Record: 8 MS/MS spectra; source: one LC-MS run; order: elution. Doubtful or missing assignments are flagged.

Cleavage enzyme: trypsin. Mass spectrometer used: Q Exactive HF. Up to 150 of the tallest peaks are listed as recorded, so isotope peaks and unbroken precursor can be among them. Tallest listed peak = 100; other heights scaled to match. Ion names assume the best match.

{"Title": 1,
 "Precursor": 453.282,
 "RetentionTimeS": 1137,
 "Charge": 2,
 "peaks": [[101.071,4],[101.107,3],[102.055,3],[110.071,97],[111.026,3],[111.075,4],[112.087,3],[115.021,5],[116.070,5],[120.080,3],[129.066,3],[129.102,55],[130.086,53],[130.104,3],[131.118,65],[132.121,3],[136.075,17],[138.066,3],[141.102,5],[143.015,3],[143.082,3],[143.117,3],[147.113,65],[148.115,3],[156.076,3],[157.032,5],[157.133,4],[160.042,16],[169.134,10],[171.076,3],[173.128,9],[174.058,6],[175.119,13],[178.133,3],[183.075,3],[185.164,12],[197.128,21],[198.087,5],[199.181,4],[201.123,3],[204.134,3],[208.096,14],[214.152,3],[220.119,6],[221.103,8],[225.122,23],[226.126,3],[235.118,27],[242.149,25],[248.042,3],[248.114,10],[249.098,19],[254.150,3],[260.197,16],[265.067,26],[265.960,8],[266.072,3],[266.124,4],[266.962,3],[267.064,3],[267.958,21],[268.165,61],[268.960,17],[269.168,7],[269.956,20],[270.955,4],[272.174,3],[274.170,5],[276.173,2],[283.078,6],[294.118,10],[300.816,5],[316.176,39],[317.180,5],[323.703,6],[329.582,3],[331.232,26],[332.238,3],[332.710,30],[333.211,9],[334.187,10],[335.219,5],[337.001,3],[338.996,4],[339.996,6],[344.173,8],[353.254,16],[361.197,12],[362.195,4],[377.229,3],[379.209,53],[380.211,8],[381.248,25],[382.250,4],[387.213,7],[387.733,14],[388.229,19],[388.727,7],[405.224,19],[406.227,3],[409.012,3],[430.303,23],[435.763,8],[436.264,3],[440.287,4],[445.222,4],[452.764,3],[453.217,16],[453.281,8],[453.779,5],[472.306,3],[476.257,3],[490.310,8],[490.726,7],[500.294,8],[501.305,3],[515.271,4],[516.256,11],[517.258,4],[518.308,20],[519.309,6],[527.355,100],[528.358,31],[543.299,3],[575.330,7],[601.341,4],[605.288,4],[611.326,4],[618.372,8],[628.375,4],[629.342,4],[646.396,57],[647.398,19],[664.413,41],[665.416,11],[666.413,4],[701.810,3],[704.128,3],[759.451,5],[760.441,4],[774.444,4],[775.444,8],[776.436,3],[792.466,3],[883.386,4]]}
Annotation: 147.11 y1 +K, 260.20 y2 +I, 331.23 y3 +A, 430.30 y4 +V, 527.36 y5 +P, 664.41 y6 +H, 332.71 y6(2+), 792.47 y7 +Q, 242.15 b2 +IQ, 379.21 b3 +H, 476.26 b4 +P, 575.33 b5 +V, 759.45 b7 +AI, 129.10 y1-H2O, 130.09 y1-NH3, 775.44 y7-NH3, 388.23 y7-NH3(2+), 225.12 b2-NH3, 361.20 b3-H2O, 629.34 b6-NH3, 214.15 a2, 453.28 parent(2+), 169.13 PV-CO internal, 197.13 PV internal, 235.12 HP internal, 266.12 QH internal, 268.17 PVA internal, 334.19 HPV internal, 381.25 PVAI internal, 405.22 HPVA internal, 101.07 imm. Q, 101.11 imm. K, 110.07 imm. H, 111.08 imm. H iso1, 130.10 y1-H2O iso1, 148.12 y1 iso1, 226.13 b2-NH3 iso1, 269.17 PVA internal iso1, 332.24 y3 iso1, 333.21 y6(2+) iso1, 380.21 b3 iso1, 382.25 PVAI internal iso1, 388.73 y7-NH3(2+) iso1, 406.23 HPVA internal iso1, 453.78 parent(2+) iso1, 528.36 y5 iso1, 665.42 y6 iso1
Ranking:
#1 IQHPVAIK, 50%
#2 LQHPVAIK, 50%
The I/L forms fit the peaks equally well.
Measured neutral mass: 904.549 Da

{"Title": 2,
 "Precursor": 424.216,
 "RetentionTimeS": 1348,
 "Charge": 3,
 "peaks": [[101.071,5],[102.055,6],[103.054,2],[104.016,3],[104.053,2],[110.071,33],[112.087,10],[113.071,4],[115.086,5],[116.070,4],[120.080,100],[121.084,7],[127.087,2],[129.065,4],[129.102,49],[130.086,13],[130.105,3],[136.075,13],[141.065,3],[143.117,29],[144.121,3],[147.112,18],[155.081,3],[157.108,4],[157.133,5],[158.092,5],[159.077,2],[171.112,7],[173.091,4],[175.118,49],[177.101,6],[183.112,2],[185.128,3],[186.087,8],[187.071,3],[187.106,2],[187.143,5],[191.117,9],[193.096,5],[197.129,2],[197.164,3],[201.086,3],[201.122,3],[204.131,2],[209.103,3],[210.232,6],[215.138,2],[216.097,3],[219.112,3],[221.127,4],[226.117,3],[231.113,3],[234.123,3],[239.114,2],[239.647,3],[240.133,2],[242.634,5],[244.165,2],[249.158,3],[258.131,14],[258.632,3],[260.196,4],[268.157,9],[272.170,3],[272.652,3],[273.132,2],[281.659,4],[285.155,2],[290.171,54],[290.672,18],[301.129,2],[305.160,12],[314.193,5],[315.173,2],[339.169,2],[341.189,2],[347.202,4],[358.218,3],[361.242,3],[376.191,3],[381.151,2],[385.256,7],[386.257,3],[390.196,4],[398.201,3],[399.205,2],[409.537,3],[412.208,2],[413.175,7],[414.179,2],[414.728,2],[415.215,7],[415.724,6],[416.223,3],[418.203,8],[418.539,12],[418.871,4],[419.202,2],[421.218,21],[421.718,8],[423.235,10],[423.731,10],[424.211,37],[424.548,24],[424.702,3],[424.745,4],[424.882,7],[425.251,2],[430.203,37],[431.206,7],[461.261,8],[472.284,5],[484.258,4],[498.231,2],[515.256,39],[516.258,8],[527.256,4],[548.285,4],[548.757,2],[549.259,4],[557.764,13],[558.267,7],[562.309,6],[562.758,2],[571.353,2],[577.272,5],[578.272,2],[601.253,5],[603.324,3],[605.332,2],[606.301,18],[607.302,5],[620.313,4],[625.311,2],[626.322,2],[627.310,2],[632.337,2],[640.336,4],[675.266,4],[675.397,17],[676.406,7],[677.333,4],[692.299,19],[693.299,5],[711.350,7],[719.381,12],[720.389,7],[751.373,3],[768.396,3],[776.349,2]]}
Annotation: 175.12 y1 +R, 239.65 y3(2+) +FR, 290.17 y4(2+) +T, 421.22 y6(2+) +FD, 557.76 y9(2+) +TGD, 315.17 b3 +RTG, 158.09 b3(2+), 430.20 b4 +D, 577.27 b5 +F, 692.30 b6 +D, 548.76 b9(2+) +TFR, 157.11 y1-H2O, 314.19 y2-NH3, 461.26 y3-NH3, 562.31 y4-NH3, 281.66 y4-NH3(2+), 677.33 y5-NH3, 339.17 y5-NH3(2+), 412.21 y6-H2O(2+), 498.23 y8-H2O(2+), 413.18 b4-NH3, 675.27 b6-NH3, 418.54 parent-NH3(3+), 424.21 parent(3+), 141.07 TG-H2O internal, 159.08 TG internal, 112.09 imm. R-NH3, 120.08 imm. F, 121.08 imm. F iso1, 290.67 y4(2+) iso1, 414.18 b4-NH3 iso1, 418.87 parent-NH3(3+) iso1, 419.20 parent-NH3(3+) iso2, 421.72 y6(2+) iso1, 424.55 parent(3+) iso1, 424.88 parent(3+) iso2, 431.21 b4 iso1, 558.27 y9(2+) iso1, 578.27 b5 iso1, 693.30 b6 iso1
Ranking:
#1 RTGDFDTFRR, 99%
Elemental formula: C54H83N19O17
Theoretical neutral mass: 1269.6214 Da
Explained intensity: 44%
Measured neutral mass: 1269.626 Da

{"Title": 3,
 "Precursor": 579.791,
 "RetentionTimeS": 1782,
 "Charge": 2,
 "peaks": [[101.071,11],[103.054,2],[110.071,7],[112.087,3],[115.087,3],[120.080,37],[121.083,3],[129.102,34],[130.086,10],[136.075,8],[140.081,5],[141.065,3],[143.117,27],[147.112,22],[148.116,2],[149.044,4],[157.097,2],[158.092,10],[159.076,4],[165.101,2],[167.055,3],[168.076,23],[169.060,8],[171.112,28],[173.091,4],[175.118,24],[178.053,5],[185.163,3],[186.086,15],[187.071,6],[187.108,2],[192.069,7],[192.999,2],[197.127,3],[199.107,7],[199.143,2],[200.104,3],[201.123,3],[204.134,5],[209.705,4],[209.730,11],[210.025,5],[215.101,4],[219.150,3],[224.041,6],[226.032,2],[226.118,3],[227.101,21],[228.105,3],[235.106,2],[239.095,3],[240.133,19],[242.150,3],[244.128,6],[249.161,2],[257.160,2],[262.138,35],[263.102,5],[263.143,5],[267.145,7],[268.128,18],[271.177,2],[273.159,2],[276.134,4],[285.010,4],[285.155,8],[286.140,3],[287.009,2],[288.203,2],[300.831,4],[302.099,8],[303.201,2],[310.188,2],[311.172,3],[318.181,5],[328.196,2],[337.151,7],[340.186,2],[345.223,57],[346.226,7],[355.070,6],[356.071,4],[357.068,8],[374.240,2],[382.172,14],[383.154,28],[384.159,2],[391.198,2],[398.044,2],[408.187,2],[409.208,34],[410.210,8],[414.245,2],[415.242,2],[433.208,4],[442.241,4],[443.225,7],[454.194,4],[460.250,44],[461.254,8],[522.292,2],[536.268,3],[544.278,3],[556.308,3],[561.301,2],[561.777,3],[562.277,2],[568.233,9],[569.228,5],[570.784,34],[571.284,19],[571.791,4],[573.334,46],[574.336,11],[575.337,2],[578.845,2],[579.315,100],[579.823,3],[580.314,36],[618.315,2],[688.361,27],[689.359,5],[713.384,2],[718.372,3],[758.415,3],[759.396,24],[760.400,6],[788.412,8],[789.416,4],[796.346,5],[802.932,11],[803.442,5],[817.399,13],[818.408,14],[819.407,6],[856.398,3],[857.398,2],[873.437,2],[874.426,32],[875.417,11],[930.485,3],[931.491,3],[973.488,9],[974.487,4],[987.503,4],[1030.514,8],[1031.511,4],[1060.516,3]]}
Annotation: 147.11 y1 +K, 374.24 y3 +NI, 688.36 y6 +NAE, 759.40 y7 +A, 874.43 y8 +D, 987.50 y9 +I, 285.16 b3 +NGI, 129.10 y1-H2O, 130.09 y1-NH3, 556.31 y5-H2O, 267.15 b3-H2O, 268.13 b3-NH3, 382.17 b4-H2O, 383.15 b4-NH3, 454.19 b5-NH3, 568.23 b6-NH3, 257.16 a3, 570.78 parent-H2O(2+), 286.14 GID internal, 148.12 y1 iso1, 384.16 b4-NH3 iso1, 571.28 parent-H2O(2+) iso1, 571.79 parent-H2O(2+) iso2, 689.36 y6 iso1, 760.40 y7 iso1
Ranking:
#1 NGIDANAENIK, 99%
Elemental formula: C47H79N15O19
Theoretical neutral mass: 1157.5677 Da
Explained intensity: 24%
Measured neutral mass: 1157.567 Da

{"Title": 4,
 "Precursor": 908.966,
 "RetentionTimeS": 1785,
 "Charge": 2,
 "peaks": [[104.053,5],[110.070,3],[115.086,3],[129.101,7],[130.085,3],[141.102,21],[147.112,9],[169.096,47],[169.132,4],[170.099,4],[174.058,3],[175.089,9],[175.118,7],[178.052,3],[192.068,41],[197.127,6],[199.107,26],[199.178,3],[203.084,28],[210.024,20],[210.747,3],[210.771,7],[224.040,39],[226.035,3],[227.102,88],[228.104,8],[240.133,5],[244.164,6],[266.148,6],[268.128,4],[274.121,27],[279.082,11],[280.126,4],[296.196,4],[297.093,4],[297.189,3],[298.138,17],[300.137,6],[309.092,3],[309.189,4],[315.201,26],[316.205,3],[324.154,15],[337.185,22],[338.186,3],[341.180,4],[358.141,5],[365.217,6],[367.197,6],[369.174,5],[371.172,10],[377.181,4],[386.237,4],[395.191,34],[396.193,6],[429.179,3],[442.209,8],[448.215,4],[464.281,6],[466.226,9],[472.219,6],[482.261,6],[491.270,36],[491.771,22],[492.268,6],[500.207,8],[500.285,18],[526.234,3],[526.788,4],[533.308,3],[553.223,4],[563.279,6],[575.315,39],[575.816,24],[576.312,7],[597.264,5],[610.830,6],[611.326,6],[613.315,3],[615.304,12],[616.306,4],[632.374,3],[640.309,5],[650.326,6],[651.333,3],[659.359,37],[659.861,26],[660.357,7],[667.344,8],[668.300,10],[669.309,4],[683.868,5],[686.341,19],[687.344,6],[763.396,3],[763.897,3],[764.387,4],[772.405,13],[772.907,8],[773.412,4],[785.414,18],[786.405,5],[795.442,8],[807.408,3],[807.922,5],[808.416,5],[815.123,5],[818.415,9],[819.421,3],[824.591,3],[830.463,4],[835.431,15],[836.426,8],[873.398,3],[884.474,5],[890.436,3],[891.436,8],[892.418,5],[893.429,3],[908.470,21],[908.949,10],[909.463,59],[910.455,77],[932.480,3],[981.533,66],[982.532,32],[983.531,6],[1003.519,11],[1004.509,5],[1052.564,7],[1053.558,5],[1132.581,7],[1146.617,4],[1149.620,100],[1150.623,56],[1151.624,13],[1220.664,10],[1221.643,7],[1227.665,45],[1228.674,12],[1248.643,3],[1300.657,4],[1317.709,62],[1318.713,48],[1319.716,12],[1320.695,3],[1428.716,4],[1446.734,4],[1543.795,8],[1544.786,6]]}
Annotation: 147.11 y1 +K, 315.20 y3 +PA, 386.24 y4 +A, 500.29 y5 +N, 615.30 y6 +D, 686.34 y7 +A, 785.41 y8 +V, 884.47 y9 +V, 981.53 y10 +P, 491.27 y10(2+), 1052.56 y11 +A, 526.79 y11(2+), 1149.62 y12 +P, 575.32 y12(2+), 1220.66 y13 +A, 610.83 y13(2+), 1317.71 y14 +P, 659.36 y14(2+), 1446.73 y15 +E, 1543.80 y16 +P, 772.41 y16(2+), 807.92 y17(2+) +A, 203.08 b2 +MA, 274.12 b3 +A, 371.17 b4 +P, 500.21 b5 +E, 597.26 b6 +P, 668.30 b7 +A, 129.10 y1-H2O, 130.09 y1-NH3, 297.19 y3-H2O, 482.26 y10-H2O(2+), 1132.58 y12-NH3, 763.40 y16-H2O(2+), 763.90 y16-NH3(2+), 175.09 a2, 472.22 a5, 640.31 a7, 141.10 AP-CO internal, 169.10 AP internal, 169.13 PV-CO internal, 197.13 PV internal, 199.11 PE-CO internal, 227.10 PE internal, 240.13 AAP internal, 266.15 PAP internal, 280.13 APE-H2O internal, 296.20 PVV internal, 298.14 APE internal, 324.15 PEP internal, 337.19 PAPA internal, 365.22 PAPV internal, 369.17 AAPE internal, 395.19 APEP internal, 464.28 PAPVV internal, 533.31 PAPAPV internal, 563.28 PEPAPA internal, 104.05 imm. M, 170.10 AP internal iso1, 228.10 PE internal iso1, 316.21 y3 iso1, 338.19 PAPA internal iso1, 396.19 APEP internal iso1, 491.77 y10(2+) iso1, 492.27 y10(2+) iso2, 575.82 y12(2+) iso1, 611.33 y13(2+) iso1, 616.31 y6 iso1, 659.86 y14(2+) iso1, 660.36 y14(2+) iso2, 669.31 b7 iso1, 687.34 y7 iso1, 772.91 y16(2+) iso1, 773.41 y16(2+) iso2, 982.53 y10 iso1, 983.53 y10 iso2, 1150.62 y12 iso1, 1151.62 y12 iso2, 1318.71 y14 iso1, 1319.72 y14 iso2, 1544.79 y16 iso1
Ranking:
#1 MAAPEPAPAPVVADNAPAK, 99%
Elemental formula: C80H129N21O25S
Theoretical neutral mass: 1815.9189 Da
Explained intensity: 67%
Measured neutral mass: 1815.917 Da

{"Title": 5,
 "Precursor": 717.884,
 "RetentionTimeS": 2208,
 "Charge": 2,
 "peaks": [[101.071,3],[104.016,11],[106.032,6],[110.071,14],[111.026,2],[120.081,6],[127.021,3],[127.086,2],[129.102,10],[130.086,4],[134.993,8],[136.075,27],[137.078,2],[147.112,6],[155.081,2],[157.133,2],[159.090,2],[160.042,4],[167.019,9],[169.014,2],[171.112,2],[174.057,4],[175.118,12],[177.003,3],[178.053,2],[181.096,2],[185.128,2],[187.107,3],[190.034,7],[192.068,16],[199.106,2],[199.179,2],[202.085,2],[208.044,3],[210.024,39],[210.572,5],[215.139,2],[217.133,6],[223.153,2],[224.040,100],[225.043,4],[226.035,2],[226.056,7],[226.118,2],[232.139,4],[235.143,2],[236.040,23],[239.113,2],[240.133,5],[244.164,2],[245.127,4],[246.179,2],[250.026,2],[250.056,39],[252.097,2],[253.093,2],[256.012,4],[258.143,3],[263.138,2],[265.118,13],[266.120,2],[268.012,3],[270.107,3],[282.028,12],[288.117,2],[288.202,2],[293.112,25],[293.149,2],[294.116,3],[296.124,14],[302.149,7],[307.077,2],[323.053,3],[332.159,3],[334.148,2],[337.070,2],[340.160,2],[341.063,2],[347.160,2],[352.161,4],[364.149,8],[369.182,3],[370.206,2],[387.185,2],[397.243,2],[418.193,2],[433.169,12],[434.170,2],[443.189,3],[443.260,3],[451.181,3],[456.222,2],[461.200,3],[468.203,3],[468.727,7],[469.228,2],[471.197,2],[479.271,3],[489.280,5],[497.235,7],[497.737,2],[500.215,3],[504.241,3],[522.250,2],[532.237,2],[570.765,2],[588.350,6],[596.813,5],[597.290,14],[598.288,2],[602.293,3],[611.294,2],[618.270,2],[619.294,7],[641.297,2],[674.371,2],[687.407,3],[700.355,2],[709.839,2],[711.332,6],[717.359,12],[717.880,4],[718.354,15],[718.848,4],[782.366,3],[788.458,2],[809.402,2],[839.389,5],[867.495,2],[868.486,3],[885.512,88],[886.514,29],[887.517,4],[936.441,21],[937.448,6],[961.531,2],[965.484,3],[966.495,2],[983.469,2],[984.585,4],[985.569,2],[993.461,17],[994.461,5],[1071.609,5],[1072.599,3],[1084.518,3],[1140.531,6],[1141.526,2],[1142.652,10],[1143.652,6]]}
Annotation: 175.12 y1 +R, 489.28 y5, 588.35 y6 +V, 687.41 y7 +V, 788.46 y8 +T, 885.51 y9 +P, 443.26 y9(2+), 984.59 y10 +V, 1071.61 y11 +S, 1142.65 y12 +A, 293.11 b2 +YE, 364.15 b3 +A, 451.18 b4 +S, 245.13 y2-NH3, 867.50 y9-H2O, 868.49 y9-NH3, 433.17 b4-H2O, 532.24 b5-H2O, 265.12 a2, 717.88 parent(2+), 240.13 ASV-H2O internal, 258.14 ASV internal, 270.11 EAS-H2O internal, 288.12 EAS internal, 387.19 EASV internal, 397.24 VPTV internal, 136.08 imm. Y, 137.08 imm. Y iso1, 266.12 a2 iso1, 294.12 b2 iso1, 434.17 b4-H2O iso1, 886.51 y9 iso1, 887.52 y9 iso2, 1143.65 y12 iso1
Ranking:
#1 YEASVPTVVGAVSR, 99%
Elemental formula: C63H103N17O21
Theoretical neutral mass: 1433.7514 Da
Explained intensity: 31%
Measured neutral mass: 1433.753 Da

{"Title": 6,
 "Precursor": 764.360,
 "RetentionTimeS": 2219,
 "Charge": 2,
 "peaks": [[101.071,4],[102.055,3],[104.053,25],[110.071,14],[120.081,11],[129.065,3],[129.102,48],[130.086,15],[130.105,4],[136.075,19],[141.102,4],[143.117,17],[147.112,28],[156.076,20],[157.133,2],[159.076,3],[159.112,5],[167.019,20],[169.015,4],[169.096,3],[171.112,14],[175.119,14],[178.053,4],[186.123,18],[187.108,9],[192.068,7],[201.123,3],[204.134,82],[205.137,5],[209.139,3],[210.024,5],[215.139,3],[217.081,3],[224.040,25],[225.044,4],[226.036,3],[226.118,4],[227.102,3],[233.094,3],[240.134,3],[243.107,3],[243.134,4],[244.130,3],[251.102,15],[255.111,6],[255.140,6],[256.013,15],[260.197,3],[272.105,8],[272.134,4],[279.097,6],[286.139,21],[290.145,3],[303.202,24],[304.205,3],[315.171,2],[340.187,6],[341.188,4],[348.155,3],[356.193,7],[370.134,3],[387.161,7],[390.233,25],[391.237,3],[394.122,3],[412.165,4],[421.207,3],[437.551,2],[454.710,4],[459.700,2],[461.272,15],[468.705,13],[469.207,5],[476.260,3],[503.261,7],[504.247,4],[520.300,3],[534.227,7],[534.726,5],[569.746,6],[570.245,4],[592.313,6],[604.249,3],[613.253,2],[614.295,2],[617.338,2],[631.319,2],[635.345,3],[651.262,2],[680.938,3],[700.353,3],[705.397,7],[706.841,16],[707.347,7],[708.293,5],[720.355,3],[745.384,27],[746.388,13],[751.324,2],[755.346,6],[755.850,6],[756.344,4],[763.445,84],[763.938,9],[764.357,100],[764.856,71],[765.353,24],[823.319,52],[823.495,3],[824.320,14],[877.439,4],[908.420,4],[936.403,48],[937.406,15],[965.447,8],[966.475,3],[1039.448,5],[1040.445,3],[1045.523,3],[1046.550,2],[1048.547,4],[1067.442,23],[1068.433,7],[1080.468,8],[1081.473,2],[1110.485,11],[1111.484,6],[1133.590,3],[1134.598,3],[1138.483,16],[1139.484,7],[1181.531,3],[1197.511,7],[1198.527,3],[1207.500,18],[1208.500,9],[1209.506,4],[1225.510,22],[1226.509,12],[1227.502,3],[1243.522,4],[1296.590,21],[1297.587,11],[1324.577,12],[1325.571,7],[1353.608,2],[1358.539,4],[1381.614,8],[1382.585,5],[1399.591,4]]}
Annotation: 147.11 y1 +K, 204.13 y2 +G, 303.20 y3 +V, 390.23 y4 +S, 461.27 y5 +A, 592.31 y6 +M, 705.40 y7 +L, 877.44 y9 +GD, 706.84 y13(2+), 272.13 b2 +DR, 387.16 b3 +D, 708.29 b6 +YTG, 823.32 b7 +D, 412.17 b7(2+), 936.40 b8 +L, 468.71 b8(2+), 1067.44 b9 +M, 534.23 b9(2+), 1138.48 b10 +A, 569.75 b10(2+), 1225.51 b11 +S, 613.25 b11(2+), 1324.58 b12 +V, 1381.61 b13 +G, 129.10 y1-H2O, 130.09 y1-NH3, 186.12 y2-H2O, 187.11 y2-NH3, 255.11 b2-NH3, 370.13 b3-NH3, 459.70 b8-H2O(2+), 1207.50 b11-H2O, 604.25 b11-H2O(2+), 1039.45 a9, 1110.49 a10, 1197.51 a11, 1296.59 a12, 1353.61 a13, 755.35 parent-H2O(2+), 755.85 parent-NH3(2+), 764.36 parent(2+), 159.08 TG internal, 226.12 SVG-H2O internal, 244.13 SVG internal, 251.10 DY-CO internal, 279.10 DY internal, 286.14 GDL internal, 104.05 imm. M, 136.08 imm. Y, 130.11 y1-H2O iso1, 205.14 y2 iso1, 304.21 y3 iso1, 391.24 y4 iso1, 469.21 b8(2+) iso1, 534.73 b9(2+) iso1, 570.25 b10(2+) iso1, 707.35 y13(2+) iso1, 756.34 parent-NH3(2+) iso1, 764.86 parent(2+) iso1, 765.35 parent(2+) iso2, 824.32 b7 iso1, 937.41 b8 iso1, 1040.45 a9 iso1, 1111.48 a10 iso1, 1139.48 b10 iso1, 1208.50 b11-H2O iso1, 1209.51 b11-H2O iso2, 1226.51 b11 iso1, 1297.59 a12 iso1, 1325.57 b12 iso1
Ranking:
#1 DRDYTGDLMASVGK, 99%
Elemental formula: C63H102N18O24S
Theoretical neutral mass: 1526.7035 Da
Explained intensity: 66%
Measured neutral mass: 1526.705 Da

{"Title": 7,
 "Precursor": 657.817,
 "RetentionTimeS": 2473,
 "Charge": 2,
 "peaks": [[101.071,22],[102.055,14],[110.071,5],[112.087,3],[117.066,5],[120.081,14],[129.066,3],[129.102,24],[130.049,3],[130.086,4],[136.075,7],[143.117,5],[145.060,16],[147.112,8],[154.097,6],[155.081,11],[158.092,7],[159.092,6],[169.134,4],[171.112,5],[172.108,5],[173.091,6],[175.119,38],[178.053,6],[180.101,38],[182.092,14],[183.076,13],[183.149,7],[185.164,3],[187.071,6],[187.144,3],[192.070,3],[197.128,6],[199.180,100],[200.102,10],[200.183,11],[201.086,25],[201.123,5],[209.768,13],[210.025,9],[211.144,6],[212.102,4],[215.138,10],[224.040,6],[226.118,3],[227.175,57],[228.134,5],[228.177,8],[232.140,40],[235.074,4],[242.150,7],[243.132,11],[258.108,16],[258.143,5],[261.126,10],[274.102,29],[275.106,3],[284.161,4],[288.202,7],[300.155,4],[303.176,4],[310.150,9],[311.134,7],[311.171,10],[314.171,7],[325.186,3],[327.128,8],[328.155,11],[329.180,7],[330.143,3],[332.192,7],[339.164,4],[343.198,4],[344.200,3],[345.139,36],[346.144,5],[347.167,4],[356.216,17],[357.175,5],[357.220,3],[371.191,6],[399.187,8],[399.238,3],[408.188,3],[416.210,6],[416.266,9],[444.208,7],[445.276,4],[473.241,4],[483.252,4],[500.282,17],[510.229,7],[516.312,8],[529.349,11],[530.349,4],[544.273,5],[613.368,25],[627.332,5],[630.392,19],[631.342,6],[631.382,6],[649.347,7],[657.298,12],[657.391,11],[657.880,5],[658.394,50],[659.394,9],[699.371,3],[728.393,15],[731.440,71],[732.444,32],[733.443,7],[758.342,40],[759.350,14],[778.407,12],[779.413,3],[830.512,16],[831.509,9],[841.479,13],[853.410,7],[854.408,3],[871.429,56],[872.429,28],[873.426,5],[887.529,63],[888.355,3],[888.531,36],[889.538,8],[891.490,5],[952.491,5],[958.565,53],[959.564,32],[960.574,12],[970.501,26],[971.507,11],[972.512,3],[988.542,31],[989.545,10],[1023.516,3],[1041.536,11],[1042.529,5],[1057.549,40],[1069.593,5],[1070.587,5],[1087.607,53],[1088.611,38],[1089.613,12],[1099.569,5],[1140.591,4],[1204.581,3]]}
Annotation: 175.12 y1 +R, 232.14 y2 +G, 347.17 y3 +D, 510.23 y4 +Y, 758.34 y6 +TF, 871.43 y7 +L, 970.50 y8 +V, 1041.54 y9 +A, 145.06 b2 +SG, 274.10 b3 +E, 345.14 b4 +A, 444.21 b5 +V, 158.09 y1-NH3, 330.14 y3-NH3, 853.41 y7-H2O, 952.49 y8-H2O, 1023.52 y9-H2O, 327.13 b4-H2O, 117.07 a2, 416.21 a5, 258.11 GEA internal, 300.16 EAV internal, 357.18 GEAV internal, 102.06 imm. E, 112.09 imm. R-NH3, 120.08 imm. F, 136.08 imm. Y, 275.11 b3 iso1, 346.14 b4 iso1, 759.35 y6 iso1, 854.41 y7-H2O iso1, 872.43 y7 iso1, 873.43 y7 iso2, 971.51 y8 iso1, 972.51 y8 iso2
Ranking:
#1 SGEAVLTFYDGR, 99%
Elemental formula: C58H87N15O20
Theoretical neutral mass: 1313.6252 Da
Explained intensity: 25%
Measured neutral mass: 1313.619 Da
Another precursor seems to contribute: LLEAGVTTIQLR (2+), giving 227.18 b2, 288.20 y2, 356.22 b3, 630.39 y5, 731.44 y6, 830.51 y7, 887.53 y8, 958.57 y9, 1087.61 y10

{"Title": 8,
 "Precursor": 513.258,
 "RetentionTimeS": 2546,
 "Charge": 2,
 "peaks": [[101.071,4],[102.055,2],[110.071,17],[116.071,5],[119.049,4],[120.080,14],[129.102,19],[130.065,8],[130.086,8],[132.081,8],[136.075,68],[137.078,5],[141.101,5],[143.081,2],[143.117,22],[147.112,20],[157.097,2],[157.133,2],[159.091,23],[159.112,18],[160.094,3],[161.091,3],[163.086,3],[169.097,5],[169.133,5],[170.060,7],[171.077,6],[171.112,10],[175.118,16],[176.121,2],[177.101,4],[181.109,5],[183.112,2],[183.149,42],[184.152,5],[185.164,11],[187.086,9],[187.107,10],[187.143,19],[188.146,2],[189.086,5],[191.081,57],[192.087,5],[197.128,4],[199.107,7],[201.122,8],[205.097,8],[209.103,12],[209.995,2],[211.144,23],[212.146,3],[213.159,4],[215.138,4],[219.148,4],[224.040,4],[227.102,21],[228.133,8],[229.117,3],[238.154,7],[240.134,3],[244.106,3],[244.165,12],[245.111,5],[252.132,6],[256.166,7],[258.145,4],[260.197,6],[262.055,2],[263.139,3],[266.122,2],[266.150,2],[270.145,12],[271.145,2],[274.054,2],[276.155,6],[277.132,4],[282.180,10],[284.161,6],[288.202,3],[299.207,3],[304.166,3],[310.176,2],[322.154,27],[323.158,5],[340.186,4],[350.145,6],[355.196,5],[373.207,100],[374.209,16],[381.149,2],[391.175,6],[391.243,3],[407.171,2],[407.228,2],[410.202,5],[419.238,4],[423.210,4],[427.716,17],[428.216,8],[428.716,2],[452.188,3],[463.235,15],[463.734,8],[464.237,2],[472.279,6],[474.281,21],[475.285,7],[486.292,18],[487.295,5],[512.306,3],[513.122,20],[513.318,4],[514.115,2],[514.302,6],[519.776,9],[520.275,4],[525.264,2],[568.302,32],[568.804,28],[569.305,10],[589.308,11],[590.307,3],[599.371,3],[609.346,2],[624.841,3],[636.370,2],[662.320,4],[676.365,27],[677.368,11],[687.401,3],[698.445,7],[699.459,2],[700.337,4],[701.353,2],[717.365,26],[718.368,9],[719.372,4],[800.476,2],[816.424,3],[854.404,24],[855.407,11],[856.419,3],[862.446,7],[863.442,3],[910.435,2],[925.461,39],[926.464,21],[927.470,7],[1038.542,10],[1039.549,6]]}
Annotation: 147.11 y1 +K, 276.16 y2 +E, 373.21 y3 +P, 472.28 y4 +V, 310.18 y5(2+) +F, 676.37 y6 +G, 862.45 y7 +W, 350.15 b2 +YW, 407.17 b3 +G, 129.10 y1-H2O, 130.09 y1-NH3, 258.15 y2-H2O, 355.20 y3-H2O, 423.21 y7-NH3(2+), 322.15 a2, 304.17 GFV internal, 391.18 WGF internal, 102.06 imm. E, 120.08 imm. F, 136.08 imm. Y, 159.09 imm. W, 137.08 imm. Y iso1, 160.09 imm. W iso1, 323.16 a2 iso1, 374.21 y3 iso1, 677.37 y6 iso1, 863.44 y7 iso1
Ranking:
#1 YWGFVPEK, 99%
Elemental formula: C52H68N10O12
Theoretical neutral mass: 1024.5018 Da
Explained intensity: 29%
Measured neutral mass: 1024.501 Da
Another precursor seems to contribute: AVGVVLPELK (2+), giving 171.11 b2, 228.13 b3, 260.20 y2, 486.29 y4, 599.37 y5, 698.45 y6